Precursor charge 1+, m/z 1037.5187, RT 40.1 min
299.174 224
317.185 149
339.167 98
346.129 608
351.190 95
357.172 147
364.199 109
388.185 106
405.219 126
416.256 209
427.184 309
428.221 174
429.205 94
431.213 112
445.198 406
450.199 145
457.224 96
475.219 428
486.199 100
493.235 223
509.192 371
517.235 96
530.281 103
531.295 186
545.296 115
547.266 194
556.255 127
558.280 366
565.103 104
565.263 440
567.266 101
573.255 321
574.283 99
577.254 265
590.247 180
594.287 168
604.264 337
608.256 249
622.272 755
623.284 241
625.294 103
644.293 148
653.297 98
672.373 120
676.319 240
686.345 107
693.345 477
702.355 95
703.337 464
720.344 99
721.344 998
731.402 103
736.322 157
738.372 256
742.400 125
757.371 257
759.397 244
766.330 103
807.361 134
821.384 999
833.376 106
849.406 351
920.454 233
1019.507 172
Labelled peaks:
- 317.185: y3
- 416.256: y4
- 545.296: y5
- 364.199: b3
- 493.235: b4
- 622.272: b5
- 721.344: b6
- 849.406: b7
- 920.454: b8
- 299.174: y3-H2O
- 475.219: b4-H2O
- 604.264: b5-H2O
- 703.337: b6-H2O
- 594.287: a5
- 693.345: a6
- 1019.507: prec-H2O
- 346.129: SEE internal
- 428.221: EVQA internal
- 445.198: SEEV internal
- 623.284: b5 M+1
Possible sequences: {"YLSEEVQAV": "99%"}
Modified residues: none
Elemental formula: C46H72N10O17
Intensity explained: 46%
Cleavages seen: 6 of 8
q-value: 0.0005
Source protein: Ubiquitin carboxyl-terminal hydrolase 39 (USP39, Q53GS9)
Location: 483-491
Observed mass: 1036.511 Da

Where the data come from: This sample is of Homo sapiens origin. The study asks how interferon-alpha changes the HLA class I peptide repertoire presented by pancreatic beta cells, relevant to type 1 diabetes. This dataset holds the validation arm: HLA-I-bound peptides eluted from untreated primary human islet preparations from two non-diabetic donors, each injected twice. The sample: material: pancreatic islets; clinical group: non-diabetic donor; treatment: none (untreated); extract: HLA class I-bound peptides (W6/32 immunoprecipitation). Undigested sample; no protease applied. Acquisition was done on timsTOF SCP.